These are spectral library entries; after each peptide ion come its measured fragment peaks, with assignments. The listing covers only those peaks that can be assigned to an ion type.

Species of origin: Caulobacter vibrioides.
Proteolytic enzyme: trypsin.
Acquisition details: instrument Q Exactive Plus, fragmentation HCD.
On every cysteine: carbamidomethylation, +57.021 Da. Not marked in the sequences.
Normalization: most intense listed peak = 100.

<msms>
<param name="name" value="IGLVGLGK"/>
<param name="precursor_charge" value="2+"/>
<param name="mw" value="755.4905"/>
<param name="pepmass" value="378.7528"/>
<Mz>643.4068 473.3065 374.2407 204.1340 171.1125 129.1019 86.0971 72.0815</Mz>
<RelativeIntensity>5 6 6 4 5 5 100 4</RelativeIntensity>
<ann>"y7" "y5" "y4" "y2" "b2" "y1-H2O" "imm L/I" "imm V"</ann>
</msms>
Conf.: firm

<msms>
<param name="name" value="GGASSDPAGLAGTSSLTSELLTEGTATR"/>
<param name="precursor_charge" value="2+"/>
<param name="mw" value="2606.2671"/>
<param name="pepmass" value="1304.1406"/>
<Mz>2133.1050 1965.0054 1794.9020 1723.8667 1666.8445 1565.8204 1478.7500 1278.6504 1177.6105 1090.5789 1067.0569 1058.0542 961.5378 884.4116 848.4486 813.3714 795.3576 735.3594 700.2945 643.2640 634.3145 505.2728 410.2375 347.2041 276.1654 273.1194 226.1190</Mz>
<RelativeIntensity>20 36 100 81 19 38 22 26 18 9 9 19 10 19 22 25 8 39 9 19 22 40 21 6 6 6 10</RelativeIntensity>
<ann>"y22" "y20" "y18" "y17" "y16" "y15" "y14" "y12" "y11" "y10" "y22^2" "y22-H2O^2" "y9" "b11" "y8" "b10" "b10-H2O" "y7" "b9" "b8" "y6" "y5" "internal-PAGLA" "y3" "y2" "b4" "internal-PAG"</ann>
</msms>
Conf.: firm

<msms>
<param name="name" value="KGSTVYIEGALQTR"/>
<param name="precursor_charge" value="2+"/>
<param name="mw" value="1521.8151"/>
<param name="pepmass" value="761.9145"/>
<Mz>1394.7150 1149.6234 1050.5537 887.4936 774.4088 756.3994 753.3966 752.9117 749.4180 645.3629 473.2692 455.2594 445.2773 230.1135 175.1192</Mz>
<RelativeIntensity>44 16 100 56 63 11 8 9 13 38 14 8 13 9 15</RelativeIntensity>
<ann>"y13" "y10" "y9" "y8" "y7" "y7-H2O" "precursor-NH3^2" "precursor-H2O^2" "b7" "y6" "b5" "b5-H2O" "a5" "internal-QT" "y1"</ann>
</msms>
Conf.: firm